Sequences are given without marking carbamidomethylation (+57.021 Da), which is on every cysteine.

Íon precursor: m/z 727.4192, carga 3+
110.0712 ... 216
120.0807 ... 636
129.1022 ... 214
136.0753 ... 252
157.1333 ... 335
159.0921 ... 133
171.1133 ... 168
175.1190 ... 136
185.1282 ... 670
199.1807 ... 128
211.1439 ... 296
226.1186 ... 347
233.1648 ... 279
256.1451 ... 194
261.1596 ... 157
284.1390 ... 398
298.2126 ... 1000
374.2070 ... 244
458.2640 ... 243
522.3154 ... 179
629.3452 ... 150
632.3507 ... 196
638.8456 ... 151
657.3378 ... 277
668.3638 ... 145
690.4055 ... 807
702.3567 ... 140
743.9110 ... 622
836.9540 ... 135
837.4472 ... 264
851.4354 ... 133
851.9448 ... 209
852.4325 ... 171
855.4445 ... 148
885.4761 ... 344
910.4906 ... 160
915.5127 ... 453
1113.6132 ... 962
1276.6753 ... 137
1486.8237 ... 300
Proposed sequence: ALILPWPLYPTPQPAPLHR, 0.99
Modified residues: none
Chemical formula: C107H162N26O23
Calculated monoisotopic mass: 2179.2306 Da
Mass error: +2.4 ppm
Bonds covered: 11 of 18
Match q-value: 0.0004
Protein: ATP synthase subunit a (ATP6, C7S7B1)
Protein positions: 23-41
Assigned peaks:
110.0712 ... 216 [immonium H]
120.0807 ... 636 [?]
129.1022 ... 214 [?]
136.0753 ... 252 [immonium Y]
157.1333 ... 335 [a2]
159.0921 ... 133 [immonium W]
171.1133 ... 168 [?]
175.1190 ... 136 [y1]
185.1282 ... 670 [b2]
199.1807 ... 128 [?]
211.1439 ... 296 [internal-LP]
226.1186 ... 347 [internal-PQ]
233.1648 ... 279 [?]
256.1451 ... 194 [internal-PW-CO]
261.1596 ... 157 [?]
284.1390 ... 398 [internal-PW]
298.2126 ... 1000 [b3]
374.2070 ... 244 [internal-PLY]
458.2640 ... 243 [y8^2]
522.3154 ... 179 [y4]
629.3452 ... 150 [?]
632.3507 ... 196 [?]
638.8456 ... 151 [y11^2]
657.3378 ... 277 [internal-PWPLY]
668.3638 ... 145 [?]
690.4055 ... 807 [y6]
702.3567 ... 140 [?]
743.9110 ... 622 [y13^2]
836.9540 ... 135 [y14^2]
837.4472 ... 264 [?]
851.4354 ... 133 [?]
851.9448 ... 209 [?]
852.4325 ... 171 [?]
855.4445 ... 148 [?]
885.4761 ... 344 [y15^2]
910.4906 ... 160 [?]
915.5127 ... 453 [y8]
1113.6132 ... 962 [y10]
1276.6753 ... 137 [y11]
1486.8237 ... 300 [y13]

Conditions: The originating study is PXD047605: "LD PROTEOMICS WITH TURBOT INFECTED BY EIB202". This sample is of Scophthalmus maximus origin. Proteolysis: trypsin. These are HCD spectra acquired on Q Exactive HF.